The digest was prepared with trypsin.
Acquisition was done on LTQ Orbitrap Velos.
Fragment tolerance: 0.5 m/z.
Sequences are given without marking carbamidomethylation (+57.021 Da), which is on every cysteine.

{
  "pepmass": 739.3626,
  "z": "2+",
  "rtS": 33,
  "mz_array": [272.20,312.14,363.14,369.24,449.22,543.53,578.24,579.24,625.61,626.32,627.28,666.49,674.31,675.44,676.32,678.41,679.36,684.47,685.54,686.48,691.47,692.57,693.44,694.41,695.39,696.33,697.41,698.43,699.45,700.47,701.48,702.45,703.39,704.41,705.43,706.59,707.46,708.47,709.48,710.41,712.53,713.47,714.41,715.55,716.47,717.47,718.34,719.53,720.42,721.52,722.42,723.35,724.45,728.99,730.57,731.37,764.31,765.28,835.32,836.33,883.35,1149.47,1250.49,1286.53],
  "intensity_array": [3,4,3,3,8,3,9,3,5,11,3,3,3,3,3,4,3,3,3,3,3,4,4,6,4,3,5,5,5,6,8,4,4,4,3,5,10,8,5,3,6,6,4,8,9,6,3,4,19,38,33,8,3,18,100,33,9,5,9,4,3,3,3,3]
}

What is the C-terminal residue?
It is arginine (R).

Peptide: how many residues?
12 residues long.

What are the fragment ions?
312.14 -> y2 +HR, 449.22 -> y3 +H, 578.24 -> y4 +E, 764.31 -> y5 +W, 835.32 -> y6 +A, 1250.49 -> y10, 626.32 -> b6-NH3, 697.41 -> b7-NH3, 883.35 -> b8-NH3, 1149.47 -> b10-NH3, 1286.53 -> b11-NH3, 730.57 -> prec-H2O^2, 579.24 -> y4 13C, 627.28 -> b6-NH3 13C, 765.28 -> y5 13C, 836.33 -> y6 13C

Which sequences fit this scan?
QVSTNLAWEHHR, 99%

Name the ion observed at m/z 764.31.
The annotation at m/z 764.31 is y5, which stands for the last 5 residues (WEHHR), charge 1+.

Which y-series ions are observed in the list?
y2, y3, y4, y5, y6 and y10.

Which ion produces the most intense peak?
Ion prec-H2O^2 is the peak at m/z 730.57: the whole peptide after loss of water.

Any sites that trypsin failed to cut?
There are none.